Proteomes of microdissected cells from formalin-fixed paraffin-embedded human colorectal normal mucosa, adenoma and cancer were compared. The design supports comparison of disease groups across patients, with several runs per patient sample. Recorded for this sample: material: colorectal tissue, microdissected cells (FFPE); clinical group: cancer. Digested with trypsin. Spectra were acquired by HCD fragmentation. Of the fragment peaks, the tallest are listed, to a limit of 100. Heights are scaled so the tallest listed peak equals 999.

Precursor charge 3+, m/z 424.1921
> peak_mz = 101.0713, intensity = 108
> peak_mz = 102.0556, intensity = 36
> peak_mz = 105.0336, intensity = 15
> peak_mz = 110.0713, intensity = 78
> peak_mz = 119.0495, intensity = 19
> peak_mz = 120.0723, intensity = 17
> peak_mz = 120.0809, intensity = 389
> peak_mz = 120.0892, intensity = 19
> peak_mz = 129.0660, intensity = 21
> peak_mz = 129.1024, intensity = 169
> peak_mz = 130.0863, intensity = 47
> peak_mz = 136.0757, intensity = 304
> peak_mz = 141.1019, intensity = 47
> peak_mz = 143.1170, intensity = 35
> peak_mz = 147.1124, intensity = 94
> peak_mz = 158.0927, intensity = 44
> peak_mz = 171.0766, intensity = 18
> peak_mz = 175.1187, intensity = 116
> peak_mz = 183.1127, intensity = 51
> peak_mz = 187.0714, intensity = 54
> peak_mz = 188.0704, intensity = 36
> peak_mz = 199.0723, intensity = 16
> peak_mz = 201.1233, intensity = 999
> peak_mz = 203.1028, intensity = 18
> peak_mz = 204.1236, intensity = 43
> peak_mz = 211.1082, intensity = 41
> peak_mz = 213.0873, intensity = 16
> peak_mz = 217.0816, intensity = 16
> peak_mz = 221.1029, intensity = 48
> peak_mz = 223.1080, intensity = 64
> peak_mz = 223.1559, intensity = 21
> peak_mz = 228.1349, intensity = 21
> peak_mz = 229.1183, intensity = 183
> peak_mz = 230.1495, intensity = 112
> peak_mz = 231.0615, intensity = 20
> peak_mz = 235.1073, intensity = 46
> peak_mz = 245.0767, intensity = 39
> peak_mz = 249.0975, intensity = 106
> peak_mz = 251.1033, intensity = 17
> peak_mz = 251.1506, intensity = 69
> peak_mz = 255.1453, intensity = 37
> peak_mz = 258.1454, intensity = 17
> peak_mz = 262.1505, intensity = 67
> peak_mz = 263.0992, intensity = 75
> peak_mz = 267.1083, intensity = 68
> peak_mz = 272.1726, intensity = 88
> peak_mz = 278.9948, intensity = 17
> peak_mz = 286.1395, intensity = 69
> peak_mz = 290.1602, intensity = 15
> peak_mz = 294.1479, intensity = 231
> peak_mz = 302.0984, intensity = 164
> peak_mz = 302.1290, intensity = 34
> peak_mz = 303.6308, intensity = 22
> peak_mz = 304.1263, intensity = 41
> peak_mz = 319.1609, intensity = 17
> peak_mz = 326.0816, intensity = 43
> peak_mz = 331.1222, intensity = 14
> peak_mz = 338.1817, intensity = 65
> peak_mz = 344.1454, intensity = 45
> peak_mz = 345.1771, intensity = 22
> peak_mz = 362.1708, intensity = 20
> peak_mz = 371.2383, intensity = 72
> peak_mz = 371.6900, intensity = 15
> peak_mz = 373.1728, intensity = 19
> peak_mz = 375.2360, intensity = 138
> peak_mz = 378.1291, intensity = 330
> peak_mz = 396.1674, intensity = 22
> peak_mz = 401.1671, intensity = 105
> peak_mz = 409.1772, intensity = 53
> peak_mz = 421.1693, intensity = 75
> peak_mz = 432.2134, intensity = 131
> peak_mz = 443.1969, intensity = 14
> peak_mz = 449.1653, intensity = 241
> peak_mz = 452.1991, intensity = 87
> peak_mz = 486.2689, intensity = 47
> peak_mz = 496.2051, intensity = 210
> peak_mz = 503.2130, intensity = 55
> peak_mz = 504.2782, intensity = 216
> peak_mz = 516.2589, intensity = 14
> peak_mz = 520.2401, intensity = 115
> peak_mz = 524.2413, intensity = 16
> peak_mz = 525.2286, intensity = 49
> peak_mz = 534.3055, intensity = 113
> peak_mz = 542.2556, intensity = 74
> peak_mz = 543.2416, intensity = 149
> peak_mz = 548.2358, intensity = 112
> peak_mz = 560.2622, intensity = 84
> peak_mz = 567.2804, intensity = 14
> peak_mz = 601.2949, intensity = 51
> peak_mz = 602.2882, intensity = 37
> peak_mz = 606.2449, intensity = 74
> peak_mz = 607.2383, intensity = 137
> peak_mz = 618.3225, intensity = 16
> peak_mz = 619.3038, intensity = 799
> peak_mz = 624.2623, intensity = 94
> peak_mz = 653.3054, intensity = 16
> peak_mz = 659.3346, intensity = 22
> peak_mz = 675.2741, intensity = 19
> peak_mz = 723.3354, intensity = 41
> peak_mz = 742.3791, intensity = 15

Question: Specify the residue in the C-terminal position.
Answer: Residue: lysine (K).

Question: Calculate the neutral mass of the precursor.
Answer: 1269.554 Da, from (m/z − 1.00728) × 3.

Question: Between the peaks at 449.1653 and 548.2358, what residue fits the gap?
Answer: Gap of 99.0705 observed, consistent with residue mass 99.0684 for valine (V).

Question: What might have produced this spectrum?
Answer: FDDAVVQSDM(ox)K 0.99

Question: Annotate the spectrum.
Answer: 101.0713: immonium Q; 120.0809: immonium F; 129.1024: y(1)-H2O; 130.0863: y(1)-NH3; 147.1124: y(1); 230.1495: y(2)-CH4SO; 235.1073: a(2); 263.0992: b(2); 286.1395: internal DAV; 294.1479: y(2); 302.0984: internal DDA; 303.6308: y(5)-H2O^2; 304.1263: y(5)-NH3^2; 331.1222: internal QSD; 345.1771: y(3)-CH4SO; 362.1708: y(6)^2; 378.1291: b(3); 401.1671: internal DDAV; 409.1772: y(3); 421.1693: a(4); 449.1653: b(4); 496.2051: y(4); 520.2401: a(5); 548.2358: b(5); 606.2449: y(5)-H2O; 607.2383: y(5)-NH3; 624.2623: y(5); 659.3346: y(6)-CH4SO; 723.3354: y(6)

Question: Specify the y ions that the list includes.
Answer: y1, y2, y3, y4, y5 and y6.